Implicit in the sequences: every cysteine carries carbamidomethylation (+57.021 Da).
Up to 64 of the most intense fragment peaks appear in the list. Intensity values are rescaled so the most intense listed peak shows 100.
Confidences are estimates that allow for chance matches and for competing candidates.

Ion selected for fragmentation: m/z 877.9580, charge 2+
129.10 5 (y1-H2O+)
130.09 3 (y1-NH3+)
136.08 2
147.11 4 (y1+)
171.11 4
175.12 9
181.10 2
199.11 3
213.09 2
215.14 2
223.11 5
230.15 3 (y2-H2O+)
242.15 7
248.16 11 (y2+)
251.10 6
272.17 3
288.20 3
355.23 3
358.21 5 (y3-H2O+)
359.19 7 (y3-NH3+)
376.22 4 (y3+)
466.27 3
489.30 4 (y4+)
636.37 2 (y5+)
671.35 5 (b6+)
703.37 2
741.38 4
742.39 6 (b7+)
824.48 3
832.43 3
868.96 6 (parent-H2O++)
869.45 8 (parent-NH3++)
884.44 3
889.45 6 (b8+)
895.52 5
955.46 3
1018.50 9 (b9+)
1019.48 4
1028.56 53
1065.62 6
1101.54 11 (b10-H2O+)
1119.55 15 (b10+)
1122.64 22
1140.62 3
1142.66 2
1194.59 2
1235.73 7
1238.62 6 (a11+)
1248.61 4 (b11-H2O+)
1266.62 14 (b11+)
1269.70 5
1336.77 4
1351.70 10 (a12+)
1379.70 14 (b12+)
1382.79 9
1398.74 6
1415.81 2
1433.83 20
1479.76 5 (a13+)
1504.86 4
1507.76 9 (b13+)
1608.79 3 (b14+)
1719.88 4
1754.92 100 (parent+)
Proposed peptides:
1. RLNSAEAFETFLQTK [0.99]
Elemental formula: C78H123N21O25
Calculated mass: 1753.8999 Da
Error: +0.9 ppm
Share of listed intensity explained: 54%
Bond coverage: 9 of 14
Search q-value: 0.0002
Neutral mass: 1753.901 Da

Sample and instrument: The specimen is from Streptomyces rimosus subsp. rimosus. Conditions of this sample: material: cells. Digest: trypsin. Analysis was carried out on Q Exactive HF. Multiply charged fragments may be listed at their singly charged m/z, since the data were charge-deconvoluted.